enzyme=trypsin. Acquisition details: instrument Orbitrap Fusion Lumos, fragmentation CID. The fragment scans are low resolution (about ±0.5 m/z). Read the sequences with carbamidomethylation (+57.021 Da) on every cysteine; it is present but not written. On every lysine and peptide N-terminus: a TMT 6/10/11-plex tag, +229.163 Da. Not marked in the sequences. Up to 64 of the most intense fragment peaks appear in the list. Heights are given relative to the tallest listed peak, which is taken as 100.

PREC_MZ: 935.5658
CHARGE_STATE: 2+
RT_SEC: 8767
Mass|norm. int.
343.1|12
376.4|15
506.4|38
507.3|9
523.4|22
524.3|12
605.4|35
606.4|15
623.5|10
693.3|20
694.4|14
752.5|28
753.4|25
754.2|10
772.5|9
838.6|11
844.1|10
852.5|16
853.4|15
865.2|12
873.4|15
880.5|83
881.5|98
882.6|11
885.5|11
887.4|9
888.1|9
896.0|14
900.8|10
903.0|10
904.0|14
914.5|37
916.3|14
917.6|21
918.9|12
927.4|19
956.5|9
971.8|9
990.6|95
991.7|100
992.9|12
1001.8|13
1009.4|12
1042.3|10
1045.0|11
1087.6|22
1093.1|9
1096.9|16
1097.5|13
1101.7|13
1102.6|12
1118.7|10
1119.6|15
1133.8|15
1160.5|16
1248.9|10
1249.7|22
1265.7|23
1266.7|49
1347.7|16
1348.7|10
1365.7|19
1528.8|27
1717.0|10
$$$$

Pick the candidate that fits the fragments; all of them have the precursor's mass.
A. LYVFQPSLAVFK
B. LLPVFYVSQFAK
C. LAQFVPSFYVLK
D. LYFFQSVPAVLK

A fits best.

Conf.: near certain, 99%
Annotation: 990.6 -> y7+, 880.5 -> b5+, 506.4 -> b2+, 605.4 -> b3+, 752.5 -> b4+, 1265.7 -> y9+, 523.4 -> y2+, 852.5 -> a5+, 376.4 -> y1+, 606.4 -> b3+ isotope, 1101.7 -> y8-NH3+, 343.1 -> b1+, 1118.7 -> y8+, 507.3 -> b2+ isotope